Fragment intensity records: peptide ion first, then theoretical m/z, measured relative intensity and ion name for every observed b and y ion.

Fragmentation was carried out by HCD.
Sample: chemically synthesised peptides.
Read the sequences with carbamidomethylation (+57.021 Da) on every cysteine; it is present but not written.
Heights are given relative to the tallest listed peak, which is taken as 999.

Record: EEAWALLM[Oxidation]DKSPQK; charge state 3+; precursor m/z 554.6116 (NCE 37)
147.113;581 <y1>
230.132;723 <y4^2>
259.092;465 <b2>
275.171;115 <y2>
330.130;102 <b3>
351.693;17 <y6^2>
372.224;999 <y3>
425.210;333 <y7^2>
459.256;680 <y4>
481.752;649 <y8^2>
538.294;329 <y9^2>
573.813;539 <y10^2>
587.246;29 <b5>
587.351;383 <y5>
666.853;102 <y11^2>
700.330;19 <b6>
702.371;582 <y12^2>
702.378;582 <y6>
849.413;543 <y7>
962.498;368 <y8>
1075.582;107 <y9>
1146.619;97 <y10>

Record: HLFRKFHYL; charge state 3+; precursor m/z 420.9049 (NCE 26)
132.102;477 <y1>
251.150;239 <b2>
277.664;65 <b4^2>
295.165;376 <y2>
415.245;292 <b6^2>
483.775;999 <b7^2>
505.782;295 <y7^2>
562.324;368 <y8^2>
565.306;668 <b8^2>
829.483;126 <b6>

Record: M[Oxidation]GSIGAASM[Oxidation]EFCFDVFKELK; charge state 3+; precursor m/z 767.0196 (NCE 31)
147.113;257 <y1>
205.064;999 <b2>
260.197;279 <y2>
292.096;295 <b3>
389.239;122 <y3>
405.180;38 <b4>
517.334;133 <y4>
664.403;193 <y5>
666.836;98 <y10^2>
731.358;47 <y11^2>
763.471;162 <y6>
804.875;102 <y12^2>
878.498;174 <y7>
883.910;194 <y14^2>
919.429;59 <y15^2>
947.939;546 <y16^2>
1004.481;188 <y17^2>
1025.567;219 <y8>
1047.997;93 <y18^2>
1076.508;75 <y19^2>
1076.973;60 <b19^2>
1185.597;343 <y9>
1332.666;161 <y10>
1461.708;119 <y11>

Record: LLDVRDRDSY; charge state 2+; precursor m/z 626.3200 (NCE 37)
182.081;117 <y1>
227.175;97 <b2>
269.113;41 <y2>
342.202;87 <b3>
406.188;30 <y6^2>
434.754;59 <b7^2>
455.723;999 <y7^2>
492.267;262 <b8^2>
513.236;61 <y8^2>
535.783;60 <b9^2>
540.241;161 <y4>
569.778;33 <y9^2>
597.372;24 <b5>
655.268;114 <y5>
712.399;70 <b6>
910.438;7 <y7>
1025.465;9 <y8>

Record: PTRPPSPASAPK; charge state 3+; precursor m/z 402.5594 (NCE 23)
147.113;79 <y1>
199.108;27 <b2>
226.634;20 <b4^2>
244.166;229 <y2>
275.161;35 <b5^2>
285.666;360 <y6^2>
315.203;22 <y3>
318.677;454 <b6^2>
355.209;75 <b3>
367.203;46 <b7^2>
426.235;30 <y9^2>
446.238;174 <b9^2>
481.756;349 <b10^2>
504.285;184 <y10^2>
530.283;48 <b11^2>
554.809;999 <y11^2>
570.325;289 <y6>
636.346;186 <b6>
657.357;23 <y7>
851.462;15 <y9>
891.468;11 <b9>
962.505;32 <b10>

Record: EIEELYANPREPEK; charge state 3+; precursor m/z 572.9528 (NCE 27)
147.113;41 <y1>
243.134;107 <b2>
372.177;65 <b3>
373.208;49 <y3>
378.206;65 <y6^2>
435.227;113 <y7^2>
470.746;375 <y8^2>
552.278;999 <y9^2>
608.820;678 <y10^2>
673.341;505 <y11^2>
737.862;877 <y12^2>
755.405;140 <y6>
794.404;46 <y13^2>
869.448;57 <y7>
940.485;73 <y8>
1103.548;36 <y9>

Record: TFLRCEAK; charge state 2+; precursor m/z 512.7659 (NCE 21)
147.113;244 <y1>
218.150;960 <y2>
249.123;122 <b2>
388.708;69 <y6^2>
404.195;26 <b6^2>
439.713;81 <b7^2>
462.242;63 <y7^2>
507.223;38 <y4>
518.309;29 <b4>
663.324;48 <y5>
776.408;119 <y6>
807.382;999 <b6>
878.419;381 <b7>

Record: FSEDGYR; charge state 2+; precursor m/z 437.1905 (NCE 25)
175.119;42 <y1>
235.108;393 <b2>
338.182;24 <y2>
363.656;34 <y6^2>
364.150;21 <b3>
395.204;214 <y3>
479.177;9 <b4>
510.231;538 <y4>
639.273;999 <y5>
726.305;909 <y6>